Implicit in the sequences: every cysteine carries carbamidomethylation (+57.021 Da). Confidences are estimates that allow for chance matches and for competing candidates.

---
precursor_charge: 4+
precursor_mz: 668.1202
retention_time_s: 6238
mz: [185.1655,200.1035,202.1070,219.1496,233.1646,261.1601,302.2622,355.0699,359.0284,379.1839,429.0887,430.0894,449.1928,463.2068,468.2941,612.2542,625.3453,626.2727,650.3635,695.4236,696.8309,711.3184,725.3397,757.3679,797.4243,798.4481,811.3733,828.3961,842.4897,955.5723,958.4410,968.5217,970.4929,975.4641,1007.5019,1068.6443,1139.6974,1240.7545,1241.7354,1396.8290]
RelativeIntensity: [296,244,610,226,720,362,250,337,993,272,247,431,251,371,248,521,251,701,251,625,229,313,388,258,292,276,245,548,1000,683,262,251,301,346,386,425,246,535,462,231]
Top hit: FIGNPNNAFVAQGVTALLFGGLHLAK
Chance of being right: 0.90
Mods: none; Calculated monoisotopic mass: 2668.4489 Da; Precursor mass error: +1.0 ppm; Share of listed intensity explained: 44%; Source protein: Uncharacterized protein (Esi_0010_0114, D8LC15); Residues whose order the peaks leave open: F1-I2, G3-N7, V10-Q12, G13-V14, G20-L22, H23-K26
Explained peaks:
| m/z | ion |
|---|---|
| 200.1035 | int. AQ |
| 233.1646 | a2 |
| 261.1601 | b2 |
| 468.2941 | y4 |
| 695.4236 | y7 |
| 757.3679 | b7 |
| 811.3733 | b8-NH3 |
| 828.3961 | b8 |
| 842.4897 | y8 |
| 955.5723 | y9 |
| 958.4410 | b9-NH3 |
| 975.4641 | b9 |
| 1068.6443 | y10 |
| 1139.6974 | y11 |
| 1240.7545 | y12 |
| 1396.8290 | y14 |

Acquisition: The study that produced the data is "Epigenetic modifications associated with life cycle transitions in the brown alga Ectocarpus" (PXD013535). The sample under study is from Ectocarpus siliculosus. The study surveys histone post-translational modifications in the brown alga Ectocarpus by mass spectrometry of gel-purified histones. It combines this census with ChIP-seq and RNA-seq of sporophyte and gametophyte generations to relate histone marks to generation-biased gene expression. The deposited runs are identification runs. Recorded for this sample: strain: Ec32; material: histones from isolated nuclei; extract: acid-extracted histones, SDS-PAGE gel band, protease digest. Cleaved with trypsin. For these measurements the instrument was Q Exactive HF-X and fragmentation was done by HCD.